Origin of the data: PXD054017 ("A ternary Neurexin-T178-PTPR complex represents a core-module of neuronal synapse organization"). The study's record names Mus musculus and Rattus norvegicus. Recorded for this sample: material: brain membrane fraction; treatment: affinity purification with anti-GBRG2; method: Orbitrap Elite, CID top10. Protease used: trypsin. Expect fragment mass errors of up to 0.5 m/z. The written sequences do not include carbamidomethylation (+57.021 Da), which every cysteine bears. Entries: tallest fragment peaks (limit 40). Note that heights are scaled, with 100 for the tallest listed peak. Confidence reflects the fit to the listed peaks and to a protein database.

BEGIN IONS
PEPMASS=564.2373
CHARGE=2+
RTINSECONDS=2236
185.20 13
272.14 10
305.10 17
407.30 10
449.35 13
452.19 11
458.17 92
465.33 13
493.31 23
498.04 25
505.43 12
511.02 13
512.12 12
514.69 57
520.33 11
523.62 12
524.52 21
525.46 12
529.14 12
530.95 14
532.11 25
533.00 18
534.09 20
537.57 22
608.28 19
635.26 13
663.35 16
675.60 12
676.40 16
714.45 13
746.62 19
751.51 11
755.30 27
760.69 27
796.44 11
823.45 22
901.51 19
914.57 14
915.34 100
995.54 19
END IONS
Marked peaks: 493.31 [y3]; 608.28 [y4]; 755.30 [y5]; 915.34 [y6]; 458.17 [y6^2]; 514.69 [y7^2]; 520.33 [b4]; 635.26 [b5]; 185.20 [a2]
ID: VLCM[Oxidation]DWCK - very strong, 99%
Calculated monoisotopic mass: 1126.4610 Da
Matched intensity: 42%
Bonds covered: 5 of 7
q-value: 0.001
Precursor neutral mass: 1126.460 Da
Order not shown by the fragments: W6-K8